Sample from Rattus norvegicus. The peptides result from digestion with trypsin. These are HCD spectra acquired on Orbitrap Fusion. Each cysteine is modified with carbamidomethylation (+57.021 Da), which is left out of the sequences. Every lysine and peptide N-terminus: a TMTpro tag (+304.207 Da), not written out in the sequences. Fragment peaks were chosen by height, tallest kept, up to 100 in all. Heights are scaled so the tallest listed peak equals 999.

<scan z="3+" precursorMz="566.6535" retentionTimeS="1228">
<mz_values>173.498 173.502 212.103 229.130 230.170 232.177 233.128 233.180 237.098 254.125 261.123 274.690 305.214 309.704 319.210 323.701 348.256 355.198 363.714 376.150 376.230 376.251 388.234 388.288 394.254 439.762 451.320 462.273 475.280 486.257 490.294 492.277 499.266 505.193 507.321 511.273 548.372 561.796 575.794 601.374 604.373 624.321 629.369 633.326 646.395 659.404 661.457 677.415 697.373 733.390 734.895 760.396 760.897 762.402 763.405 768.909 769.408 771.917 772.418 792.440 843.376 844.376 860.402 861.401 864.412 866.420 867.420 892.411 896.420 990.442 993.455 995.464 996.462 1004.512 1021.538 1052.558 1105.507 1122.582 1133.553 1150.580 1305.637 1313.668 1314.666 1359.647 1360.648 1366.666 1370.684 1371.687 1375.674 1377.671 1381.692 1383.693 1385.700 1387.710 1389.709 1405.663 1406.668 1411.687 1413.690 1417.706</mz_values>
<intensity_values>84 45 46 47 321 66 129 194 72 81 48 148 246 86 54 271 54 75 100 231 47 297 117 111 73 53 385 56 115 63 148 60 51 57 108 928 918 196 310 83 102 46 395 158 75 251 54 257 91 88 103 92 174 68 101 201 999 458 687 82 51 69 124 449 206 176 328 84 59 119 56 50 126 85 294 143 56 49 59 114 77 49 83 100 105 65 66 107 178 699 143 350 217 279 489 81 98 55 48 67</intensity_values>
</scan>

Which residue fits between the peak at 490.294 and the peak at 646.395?
Difference 156.101, in line with arginine (R) (residue mass 156.101).

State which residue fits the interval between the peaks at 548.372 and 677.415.
The spacing of 129.043 matches glutamate (E), whose residue mass is 129.043.

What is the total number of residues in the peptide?
9 residues in total.

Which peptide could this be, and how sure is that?
ANRPYDEPK
Confidence: very high
Alternative assignments: none

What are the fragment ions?
451.320 -> y1+, 548.372 -> y2+, 274.690 -> y2++, 677.415 -> y3+, 792.440 -> y4+, 1052.558 -> y6+, 376.251 -> b1+, 490.294 -> b2+, 646.395 -> b3+, 323.701 -> b3++, 1021.538 -> b6+, 511.273 -> b6++, 1150.580 -> b7+, 575.794 -> b7++, 624.321 -> b8++, 659.404 -> y3-H2O+, 629.369 -> b3-NH3+, 363.714 -> b4-NH3++, 1004.512 -> b6-NH3+, 1133.553 -> b7-NH3+, 348.256 -> a1+, 1122.582 -> a7+, 376.150 -> internal PYD, 505.193 -> internal PYDE, 305.214 -> intact tag

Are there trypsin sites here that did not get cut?
Missed cleavages: none.

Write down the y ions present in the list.
y1, y2, y3, y4 and y6.